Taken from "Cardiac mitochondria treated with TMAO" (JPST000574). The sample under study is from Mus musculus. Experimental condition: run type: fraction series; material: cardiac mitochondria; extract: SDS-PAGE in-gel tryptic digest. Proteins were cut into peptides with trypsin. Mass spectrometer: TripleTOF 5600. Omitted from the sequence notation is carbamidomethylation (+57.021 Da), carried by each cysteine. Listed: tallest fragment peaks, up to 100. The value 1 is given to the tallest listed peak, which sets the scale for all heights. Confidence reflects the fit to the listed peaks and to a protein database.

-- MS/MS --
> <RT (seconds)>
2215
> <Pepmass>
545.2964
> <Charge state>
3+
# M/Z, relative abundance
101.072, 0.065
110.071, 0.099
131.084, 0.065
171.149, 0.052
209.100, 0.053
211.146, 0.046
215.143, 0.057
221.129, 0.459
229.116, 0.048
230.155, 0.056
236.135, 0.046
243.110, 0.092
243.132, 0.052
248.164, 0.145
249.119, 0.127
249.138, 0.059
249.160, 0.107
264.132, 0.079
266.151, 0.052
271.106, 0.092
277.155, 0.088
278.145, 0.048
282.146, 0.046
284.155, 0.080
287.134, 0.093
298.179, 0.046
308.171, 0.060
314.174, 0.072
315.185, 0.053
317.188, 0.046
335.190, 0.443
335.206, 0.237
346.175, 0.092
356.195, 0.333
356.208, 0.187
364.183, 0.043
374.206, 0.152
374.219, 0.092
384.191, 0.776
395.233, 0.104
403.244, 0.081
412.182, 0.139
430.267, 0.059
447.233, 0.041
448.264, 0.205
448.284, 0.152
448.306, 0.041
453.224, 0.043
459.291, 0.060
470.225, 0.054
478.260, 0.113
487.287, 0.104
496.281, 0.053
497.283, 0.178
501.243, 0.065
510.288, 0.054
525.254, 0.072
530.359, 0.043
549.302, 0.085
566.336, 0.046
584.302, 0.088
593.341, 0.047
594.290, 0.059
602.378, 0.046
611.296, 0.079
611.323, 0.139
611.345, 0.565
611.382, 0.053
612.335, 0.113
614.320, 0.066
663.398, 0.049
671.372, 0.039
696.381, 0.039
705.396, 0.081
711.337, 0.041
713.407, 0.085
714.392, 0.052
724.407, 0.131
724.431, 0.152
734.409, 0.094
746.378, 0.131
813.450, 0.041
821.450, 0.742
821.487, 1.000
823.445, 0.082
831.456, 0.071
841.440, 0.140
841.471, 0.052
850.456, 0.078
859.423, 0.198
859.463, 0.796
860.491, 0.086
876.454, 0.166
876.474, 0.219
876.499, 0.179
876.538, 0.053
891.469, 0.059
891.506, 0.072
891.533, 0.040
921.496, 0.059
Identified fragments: 501.243 -> y3, 614.320 -> y4, 713.407 -> y5, 850.456 -> y6, 287.134 -> b3, 921.496 -> b9, 696.381 -> y5-NH3, 131.084 -> a2, 101.072 -> Imm-Q, 110.071 -> Imm-H
Ranking:
1) SAQALELAHVLYYR (fairly high)
Chemical formula: C75H116N20O21; Monoisotopic mass: 1632.8624 Da; Precursor error: +3.0 ppm; Matched intensity: 6%; Cleavages seen: 5 of 13; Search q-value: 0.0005; Source protein: Transmembrane protein 143 (Tmem143, Q8VD26); Position in protein: 329-342; Neutral mass: 1632.867 Da